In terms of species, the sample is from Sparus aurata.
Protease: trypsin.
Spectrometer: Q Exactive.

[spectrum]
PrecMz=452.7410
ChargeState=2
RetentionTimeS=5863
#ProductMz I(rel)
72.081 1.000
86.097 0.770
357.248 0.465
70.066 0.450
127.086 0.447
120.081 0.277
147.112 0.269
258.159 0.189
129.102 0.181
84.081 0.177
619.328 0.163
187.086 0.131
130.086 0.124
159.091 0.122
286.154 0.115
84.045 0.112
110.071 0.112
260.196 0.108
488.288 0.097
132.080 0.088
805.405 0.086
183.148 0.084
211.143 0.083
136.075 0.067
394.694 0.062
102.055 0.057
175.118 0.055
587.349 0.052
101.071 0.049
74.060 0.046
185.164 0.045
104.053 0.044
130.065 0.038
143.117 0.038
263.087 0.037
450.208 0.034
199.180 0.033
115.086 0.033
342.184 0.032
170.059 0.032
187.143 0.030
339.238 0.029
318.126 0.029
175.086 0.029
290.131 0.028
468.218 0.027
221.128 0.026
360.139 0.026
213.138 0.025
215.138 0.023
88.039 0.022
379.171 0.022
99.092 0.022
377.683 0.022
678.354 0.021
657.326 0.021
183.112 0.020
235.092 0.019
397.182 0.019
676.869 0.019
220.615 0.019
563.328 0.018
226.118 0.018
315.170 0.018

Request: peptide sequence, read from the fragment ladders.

The precursor at m/z 452.7410, charge 2+, has a neutral mass of 903.467 Da.

Reading from the C-terminal end, the y series starts at water plus a proton (19.018):
y1 147.112: +128.094 = K
y2 260.196: +113.084 = L/I
y3 357.248: +97.052 = P
y4 488.288: +131.040 = M
y5 619.328: +131.040 = M
y6 805.405: +186.077 = W
Difference between MH+ and the last y ion: 99.07 = V

Match = VWMMPLK, mass (calc.) = 903.471 Da. These steps cannot tell L from I.

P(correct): 99%
Annotation:
| m/z | ion |
|---|---|
| 147.112 | y1 |
| 260.196 | y2 |
| 357.248 | y3 |
| 488.288 | y4 |
| 619.328 | y5 |
| 805.405 | y6 |
| 286.154 | b2 |
| 129.102 | y1-H2O |
| 130.086 | y1-NH3 |
| 339.238 | y3-H2O |
| 394.694 | y6-NH3++ |
| 258.159 | a2 |
| 183.148 | int. PL-CO |
| 211.143 | int. PL |
| 235.092 | int. MM-CO |
| 263.087 | int. MM |
| 290.131 | int. WM-CO |
| 318.126 | int. WM |
| 342.184 | int. MPL |
| 360.139 | int. MMP |
| 70.066 | Imm-P |
| 72.081 | Imm-V |
| 84.081 | Imm-K-NH3 |
| 86.097 | Imm-L/I |
| 104.053 | Imm-M |
| 159.091 | Imm-W |